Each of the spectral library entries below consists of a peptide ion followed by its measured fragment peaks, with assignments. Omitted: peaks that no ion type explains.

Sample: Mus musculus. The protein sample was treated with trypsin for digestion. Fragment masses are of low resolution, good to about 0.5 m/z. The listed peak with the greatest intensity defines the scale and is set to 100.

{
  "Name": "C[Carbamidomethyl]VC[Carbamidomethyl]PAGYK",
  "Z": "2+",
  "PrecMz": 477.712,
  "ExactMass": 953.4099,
  "productMz": [129.1, 130.1, 133.0, 136.1, 147.1, 232.0, 260.1, 310.2, 367.2, 420.2, 535.3, 536.3, 677.2, 695.2],
  "height": [9.6, 11.7, 41.8, 6.5, 18.8, 100.0, 10.9, 11.2, 13.3, 9.0, 41.8, 20.1, 6.2, 22.0],
  "ion": ["y1-H2O+", "y1-NH3+", "a1+", "Y immonium", "y1+", "a2+", "b2+", "y2+", "y3+", "b3+", "y5+", "y5+ isotope", "y6-H2O+", "y6+"]
}
Match confidence: 99%

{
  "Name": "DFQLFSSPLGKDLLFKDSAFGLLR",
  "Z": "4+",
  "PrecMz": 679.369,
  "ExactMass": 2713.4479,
  "productMz": [157.1, 175.1, 196.1, 201.2, 235.1, 263.1, 391.2, 458.3, 487.1, 503.8, 605.5, 630.9, 676.3, 763.5, 764.5, 840.4, 878.5, 879.4, 945.5, 1006.6, 1032.6, 1153.7, 1154.7, 1266.8],
  "height": [6.5, 18.9, 7.8, 9.8, 100.0, 26.9, 17.3, 7.6, 6.7, 9.7, 10.1, 13.7, 8.7, 15.1, 9.4, 7.6, 34.0, 13.4, 11.6, 11.4, 15.3, 15.1, 11.6, 11.3],
  "ion": ["y1-H2O+", "y1+", "b3++", "y3++", "a2+", "b2+", "b3+", "y4+", "b4-NH3+", "y9++", "y5+", "y17+++", "y6+", "y7+", "y7+ isotope", "y15++", "y8+", "y8+ isotope", "y17++", "y9+", "y19++", "y10+", "y10+ isotope", "y11+"]
}
Match confidence: 99%

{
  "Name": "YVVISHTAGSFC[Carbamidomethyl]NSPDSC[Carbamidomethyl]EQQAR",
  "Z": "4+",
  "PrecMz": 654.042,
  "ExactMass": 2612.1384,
  "productMz": [175.2, 235.2, 246.2, 263.1, 362.2, 374.2, 447.3, 502.3, 546.1, 631.2, 774.3, 791.3, 792.3, 843.3, 878.5, 993.3, 1090.5, 1291.4],
  "height": [18.8, 100.0, 18.7, 39.1, 17.7, 20.0, 16.9, 29.7, 35.0, 16.7, 10.3, 25.4, 9.2, 20.0, 15.0, 22.4, 60.1, 9.3],
  "ion": ["y1+", "a2+", "y2+", "b2+", "b3+", "y3+", "a4+", "y4+", "y9++", "y5+", "y6-NH3+", "y6+", "y6+ isotope", "y14++", "y7+", "y8+", "y9+", "y11+"]
}
Match confidence: 99%

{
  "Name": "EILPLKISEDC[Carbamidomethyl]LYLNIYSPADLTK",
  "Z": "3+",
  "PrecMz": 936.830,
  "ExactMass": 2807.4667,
  "productMz": [215.1, 225.1, 243.1, 248.2, 356.2, 361.2, 476.3, 626.3, 644.4, 645.2, 731.4, 844.5, 894.5, 992.6, 1007.6, 1121.7],
  "height": [57.4, 18.4, 85.1, 25.4, 33.0, 20.0, 15.5, 19.7, 73.6, 26.6, 56.8, 46.6, 100.0, 20.2, 20.5, 36.1],
  "ion": ["a2+", "b2-H2O+", "b2+", "y2+", "b3+", "y3+", "y4+", "y6-H2O+", "y6+", "y6+ isotope", "y7+", "b14++", "y8+", "y17-H2O++", "y9+", "y10+"]
}
Match confidence: 98%